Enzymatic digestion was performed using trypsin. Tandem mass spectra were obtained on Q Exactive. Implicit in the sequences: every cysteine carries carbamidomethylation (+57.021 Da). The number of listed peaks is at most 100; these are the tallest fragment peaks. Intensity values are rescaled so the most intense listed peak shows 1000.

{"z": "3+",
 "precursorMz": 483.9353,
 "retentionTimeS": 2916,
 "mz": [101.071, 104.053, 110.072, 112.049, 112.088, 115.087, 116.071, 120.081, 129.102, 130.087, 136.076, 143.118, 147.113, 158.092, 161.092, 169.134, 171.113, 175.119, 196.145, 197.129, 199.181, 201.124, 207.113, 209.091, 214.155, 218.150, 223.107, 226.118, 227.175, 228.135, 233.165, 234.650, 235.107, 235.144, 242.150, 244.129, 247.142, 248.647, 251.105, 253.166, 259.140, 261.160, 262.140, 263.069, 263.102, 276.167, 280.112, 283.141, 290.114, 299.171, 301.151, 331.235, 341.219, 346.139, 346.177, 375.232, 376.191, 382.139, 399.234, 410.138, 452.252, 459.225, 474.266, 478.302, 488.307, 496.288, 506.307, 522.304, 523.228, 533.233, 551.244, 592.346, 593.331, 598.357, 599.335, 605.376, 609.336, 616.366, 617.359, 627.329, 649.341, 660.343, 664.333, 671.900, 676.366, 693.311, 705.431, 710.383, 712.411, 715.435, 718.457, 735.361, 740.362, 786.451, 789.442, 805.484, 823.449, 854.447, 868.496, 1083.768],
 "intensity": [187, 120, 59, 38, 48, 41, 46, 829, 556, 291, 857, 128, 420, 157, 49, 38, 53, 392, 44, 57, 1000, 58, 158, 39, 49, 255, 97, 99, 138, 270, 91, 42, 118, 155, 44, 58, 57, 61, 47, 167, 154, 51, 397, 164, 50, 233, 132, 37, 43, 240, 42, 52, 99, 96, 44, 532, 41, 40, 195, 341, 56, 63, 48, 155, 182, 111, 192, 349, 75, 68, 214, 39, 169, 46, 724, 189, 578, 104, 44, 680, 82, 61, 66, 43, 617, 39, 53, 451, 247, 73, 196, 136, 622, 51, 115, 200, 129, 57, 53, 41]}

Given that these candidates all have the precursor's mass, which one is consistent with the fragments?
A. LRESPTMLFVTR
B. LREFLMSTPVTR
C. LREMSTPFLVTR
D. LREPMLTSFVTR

Answer: D

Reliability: 0.99
What each peak is: y1 +R at 175.119, y2 +T at 276.167, y3 +V at 375.232, y4 +F at 522.304, y5 +S at 609.336, y6 +T at 710.383, b3 +LRE at 399.234, b4 +P at 496.288, b4++ at 248.647, b5 +M at 627.329, y1-NH3 at 158.092, y2-NH3 at 259.140, y11-NH3++ at 660.343, b2-NH3 at 253.166, b7-H2O at 823.449, a5 at 599.335, int(MLT) at 346.177, imm M at 104.053, imm R-NH3 at 112.088, imm F at 120.081
Probable co-eluting peptide: LIM(+15.99)DFLAK (2+), giving y1 at 147.113, y2 at 218.150, b2 at 227.175, y3 at 331.235, y4 at 478.302, y5 at 593.331, y6 at 740.362